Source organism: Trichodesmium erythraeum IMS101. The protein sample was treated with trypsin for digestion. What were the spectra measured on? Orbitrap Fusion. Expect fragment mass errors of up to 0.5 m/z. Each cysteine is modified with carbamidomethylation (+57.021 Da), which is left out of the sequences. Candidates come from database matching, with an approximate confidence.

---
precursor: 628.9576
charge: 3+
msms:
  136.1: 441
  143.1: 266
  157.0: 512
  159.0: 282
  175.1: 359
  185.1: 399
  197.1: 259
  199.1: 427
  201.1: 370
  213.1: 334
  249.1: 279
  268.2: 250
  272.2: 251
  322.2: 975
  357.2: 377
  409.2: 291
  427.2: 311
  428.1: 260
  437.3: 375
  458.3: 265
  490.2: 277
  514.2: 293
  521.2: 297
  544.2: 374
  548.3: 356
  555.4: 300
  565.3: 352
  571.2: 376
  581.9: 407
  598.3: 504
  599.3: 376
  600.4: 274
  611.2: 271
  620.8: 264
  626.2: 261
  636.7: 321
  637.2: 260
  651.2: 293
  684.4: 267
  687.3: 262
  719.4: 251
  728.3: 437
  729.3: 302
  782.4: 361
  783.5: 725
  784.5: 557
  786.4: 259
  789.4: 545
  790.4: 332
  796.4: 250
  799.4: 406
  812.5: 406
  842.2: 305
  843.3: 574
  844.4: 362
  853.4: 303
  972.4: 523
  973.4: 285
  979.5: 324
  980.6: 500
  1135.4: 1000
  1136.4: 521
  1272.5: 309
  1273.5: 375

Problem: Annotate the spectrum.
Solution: 175.1 [y1 +R], 322.2 [y2 +F], 437.3 [y3 +D], 565.3 [y4 +Q], 843.3 [y6 +FM], 972.4 [y7 +E], 1135.4 [y8 +Y], 1272.5 [y9 +H], 636.7 [y9²⁺], 786.4 [y12²⁺ +TVV], 185.1 [b2 +SP], 514.2 [b5 +ETV], 782.4 [b13²⁺], 157.0 [a2 or y1-H2O], 136.1 [imm. Y], 844.4 [y6 13C], 973.4 [y7 13C], 1136.4 [y8 13C]

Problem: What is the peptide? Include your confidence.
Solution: SPETVVHYEFMQDFR
Estimated confidence: 0.99
Alternative assignments: none in contention